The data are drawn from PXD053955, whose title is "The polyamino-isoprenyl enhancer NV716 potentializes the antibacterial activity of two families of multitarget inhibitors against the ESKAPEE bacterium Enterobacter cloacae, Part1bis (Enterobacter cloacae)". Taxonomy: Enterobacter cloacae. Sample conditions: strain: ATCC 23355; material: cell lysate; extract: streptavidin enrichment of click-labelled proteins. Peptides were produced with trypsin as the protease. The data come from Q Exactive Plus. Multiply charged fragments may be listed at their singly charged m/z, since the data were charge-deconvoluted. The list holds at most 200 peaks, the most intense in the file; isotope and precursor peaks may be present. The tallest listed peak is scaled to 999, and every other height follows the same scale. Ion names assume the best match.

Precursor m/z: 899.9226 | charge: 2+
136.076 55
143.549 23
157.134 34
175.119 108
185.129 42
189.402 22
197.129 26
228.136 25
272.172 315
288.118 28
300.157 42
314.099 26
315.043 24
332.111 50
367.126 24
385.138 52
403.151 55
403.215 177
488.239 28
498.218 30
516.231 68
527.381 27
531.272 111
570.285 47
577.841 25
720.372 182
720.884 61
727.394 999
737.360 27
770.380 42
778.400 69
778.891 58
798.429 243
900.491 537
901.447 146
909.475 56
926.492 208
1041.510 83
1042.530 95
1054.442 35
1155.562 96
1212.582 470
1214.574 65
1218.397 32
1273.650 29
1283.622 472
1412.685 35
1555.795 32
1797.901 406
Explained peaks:
y1	175.119
y2	272.172
y3	403.215
y4	531.272
y6	727.394
y7	798.429
y8	926.492
y9	1041.510
y10	1155.562
y11	1212.582
y12	1283.622
b2	185.129
b3	300.157
b5	516.231
y8-NH3	909.475
b5-H2O	498.218
b11-H2O	1054.442
a2	157.134
a5	488.239
internal-PV	197.129
internal-VQ	228.136
internal-SEA	288.118
internal-DSE-H2O	314.099
internal-DSE	332.111
internal-ADSE	403.151
y9 M+1	1042.530
Best hit: LADSEAGNDQAPVQMPR
Reliability: 0.99
Close rivals: none in contention
Molecular formula: C73H119N23O28S; Monoisotopic mass: 1797.8316 Da; Error: -0.5 ppm; Share of listed intensity explained: 66%; Bond coverage: 13 of 16; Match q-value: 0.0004; Neutral mass: 1797.831 Da; Stretches of unproven order: L1-A2, S4-E5, P12-V13